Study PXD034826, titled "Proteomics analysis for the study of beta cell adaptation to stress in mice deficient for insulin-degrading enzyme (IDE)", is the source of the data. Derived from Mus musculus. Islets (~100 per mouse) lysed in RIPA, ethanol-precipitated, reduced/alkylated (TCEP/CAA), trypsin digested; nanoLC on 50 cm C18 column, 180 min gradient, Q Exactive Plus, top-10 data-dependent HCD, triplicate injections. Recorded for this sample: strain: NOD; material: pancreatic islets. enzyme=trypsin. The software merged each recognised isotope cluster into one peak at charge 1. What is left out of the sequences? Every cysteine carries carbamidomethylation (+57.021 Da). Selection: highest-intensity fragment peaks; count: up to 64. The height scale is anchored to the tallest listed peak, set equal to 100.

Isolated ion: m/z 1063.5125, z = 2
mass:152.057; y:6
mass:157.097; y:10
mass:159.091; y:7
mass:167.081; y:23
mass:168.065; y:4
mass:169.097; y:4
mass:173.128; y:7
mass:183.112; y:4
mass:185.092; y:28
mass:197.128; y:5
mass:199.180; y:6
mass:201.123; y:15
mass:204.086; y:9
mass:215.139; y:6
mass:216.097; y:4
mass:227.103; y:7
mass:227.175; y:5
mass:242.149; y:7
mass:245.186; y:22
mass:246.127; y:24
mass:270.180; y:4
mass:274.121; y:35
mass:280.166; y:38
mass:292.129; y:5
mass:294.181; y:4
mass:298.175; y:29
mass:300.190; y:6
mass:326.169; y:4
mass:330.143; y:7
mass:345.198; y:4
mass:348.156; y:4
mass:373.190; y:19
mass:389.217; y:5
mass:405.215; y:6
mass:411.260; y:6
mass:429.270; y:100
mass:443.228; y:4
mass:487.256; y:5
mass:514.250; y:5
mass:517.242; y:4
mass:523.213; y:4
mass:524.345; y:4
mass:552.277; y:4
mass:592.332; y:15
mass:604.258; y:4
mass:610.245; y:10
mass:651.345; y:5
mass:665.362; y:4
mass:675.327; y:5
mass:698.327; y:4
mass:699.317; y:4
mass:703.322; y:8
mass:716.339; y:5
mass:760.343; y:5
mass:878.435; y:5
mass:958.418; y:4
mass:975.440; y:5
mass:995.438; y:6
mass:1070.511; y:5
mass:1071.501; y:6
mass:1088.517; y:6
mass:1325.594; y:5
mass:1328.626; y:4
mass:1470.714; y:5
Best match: CLVSGWGNTLSSGTNYPSLL 99%
Calculated mass: 2125.0150 Da | Mass error: -2.1 ppm | Share of listed intensity explained: 73% | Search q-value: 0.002 | Neutral mass: 2125.010 Da | Stretches of unproven order: C1-L2, S4-G5, N8-T9, S11-N15, P17-S18
Matched peaks:
int PS-28	157.097
imm. W	159.091
int PS-18	167.081
int LS-28	173.128
int LS-18	183.112
int PS	185.092
int TL-18	197.128
int LS	201.123
int TL	215.139
int NT	216.097
y2-18	227.175
y2	245.186
a2	246.127
b2	274.121
int PSL-18	280.166
int PSL	298.175
int LVS	300.190
int YPS-18	330.143
a3	345.198
int YPS	348.156
b3	373.190
y4-18	411.260
y4	429.270
b5	517.242
y5	592.332
a6	675.327
b6	703.322
b7	760.343
b9	975.440
b10-18	1070.511
b10	1088.517